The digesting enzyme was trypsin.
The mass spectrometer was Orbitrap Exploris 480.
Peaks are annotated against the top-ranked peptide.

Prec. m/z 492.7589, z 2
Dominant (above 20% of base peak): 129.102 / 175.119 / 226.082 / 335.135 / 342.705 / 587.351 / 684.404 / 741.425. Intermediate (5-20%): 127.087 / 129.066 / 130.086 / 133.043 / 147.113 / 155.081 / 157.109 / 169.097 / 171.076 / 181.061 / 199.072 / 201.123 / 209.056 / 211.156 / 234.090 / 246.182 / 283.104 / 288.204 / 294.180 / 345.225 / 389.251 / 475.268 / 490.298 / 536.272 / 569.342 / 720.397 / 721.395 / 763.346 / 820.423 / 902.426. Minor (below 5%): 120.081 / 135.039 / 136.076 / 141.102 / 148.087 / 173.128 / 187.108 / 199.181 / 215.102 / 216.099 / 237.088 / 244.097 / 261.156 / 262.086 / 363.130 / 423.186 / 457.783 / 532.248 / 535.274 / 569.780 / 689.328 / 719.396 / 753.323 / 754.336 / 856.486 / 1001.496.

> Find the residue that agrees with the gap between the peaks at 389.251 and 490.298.
The difference is 101.047, which corresponds to threonine (T), residue mass 101.048.

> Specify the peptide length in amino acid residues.
The peptide has 9 residues.

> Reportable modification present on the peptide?
No, nothing to report.

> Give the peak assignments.
- 175.119: y1 +R
- 288.204: y2 +L
- 389.251: y3 +T
- 490.298: y4 +T
- 587.351: y5 +P
- 294.180: y5²⁺
- 684.404: y6 +P
- 342.705: y6²⁺
- 741.425: y7 +G
- 157.109: y1-H2O
- 569.342: y5-H2O
- 226.082: b2-H2O
- 283.104: b3-H2O
- 216.099: a2
- 127.087: int GP-CO
- 155.081: int GP

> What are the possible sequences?
ENGPPTTLR
ID confidence: 99%
Other possibilities: none close

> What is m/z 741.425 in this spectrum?
That's y7 at m/z 741.425, in other words the last 7 residues (GPPTTLR), charge 1+.

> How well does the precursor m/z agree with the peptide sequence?
By calculation the m/z is 492.7591, which means an error of -0.4 ppm.

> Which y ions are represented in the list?
y1, y2, y3, y4, y5, y6 and y7.

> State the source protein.
Complement component 5 (A0A8P4K0Z8), residues 1271 to 1279 (other genes whose proteins hold it: 2).